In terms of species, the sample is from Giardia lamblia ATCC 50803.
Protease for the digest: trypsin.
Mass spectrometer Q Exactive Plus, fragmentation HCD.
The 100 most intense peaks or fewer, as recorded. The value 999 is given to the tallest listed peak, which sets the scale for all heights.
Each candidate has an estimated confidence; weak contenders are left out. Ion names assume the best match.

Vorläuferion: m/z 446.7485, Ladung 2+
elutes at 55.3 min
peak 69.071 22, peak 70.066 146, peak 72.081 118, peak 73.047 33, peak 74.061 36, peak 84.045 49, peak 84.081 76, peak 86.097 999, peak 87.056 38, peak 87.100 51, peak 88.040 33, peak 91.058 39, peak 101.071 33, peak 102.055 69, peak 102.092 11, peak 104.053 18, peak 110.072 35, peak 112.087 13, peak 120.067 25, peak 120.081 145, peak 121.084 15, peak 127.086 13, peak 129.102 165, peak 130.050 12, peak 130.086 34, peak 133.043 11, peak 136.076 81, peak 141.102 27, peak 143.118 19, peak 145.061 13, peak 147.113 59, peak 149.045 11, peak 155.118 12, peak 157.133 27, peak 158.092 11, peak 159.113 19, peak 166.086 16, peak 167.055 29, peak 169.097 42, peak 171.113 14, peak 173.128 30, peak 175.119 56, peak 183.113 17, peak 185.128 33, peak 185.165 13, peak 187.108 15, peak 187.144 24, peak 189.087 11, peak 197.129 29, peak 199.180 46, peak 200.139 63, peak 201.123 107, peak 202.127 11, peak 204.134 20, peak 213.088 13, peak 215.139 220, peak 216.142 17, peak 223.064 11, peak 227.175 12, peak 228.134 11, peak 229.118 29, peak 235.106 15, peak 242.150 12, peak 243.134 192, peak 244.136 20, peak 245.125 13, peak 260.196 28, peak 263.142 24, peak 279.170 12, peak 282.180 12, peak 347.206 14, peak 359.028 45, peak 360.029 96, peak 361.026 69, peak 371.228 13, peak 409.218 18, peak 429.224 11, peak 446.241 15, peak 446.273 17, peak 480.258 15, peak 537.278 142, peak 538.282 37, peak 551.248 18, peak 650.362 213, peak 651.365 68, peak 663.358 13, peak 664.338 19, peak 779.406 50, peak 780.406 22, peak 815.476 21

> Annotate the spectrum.
175.119 y(1) +R, 409.218 y(3) +FS, 480.258 y(4) +A, 537.278 y(5) +G, 650.362 y(6) +I, 779.406 y(7) +E, 243.134 b(2) +IE, 158.092 y(1)-17, 245.125 y(2)-17, 215.139 a(2), 143.118 internal IG-28, 171.113 internal IG, 235.106 internal FS, 242.150 internal IGA, 84.045 imm(E-18), 86.097 imm(L/I), 102.055 imm(E), 112.087 imm(R-17), 120.081 imm(F), 87.100 imm(L/I) iso1, 121.084 imm(F) iso1, 216.142 a(2) iso1, 244.136 b(2) iso1, 538.282 y(5) iso1, 651.365 y(6) iso1, 780.406 y(7) iso1

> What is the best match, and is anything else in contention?
IEIGAFSR, 0.99

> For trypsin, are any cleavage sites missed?
No missed cleavages.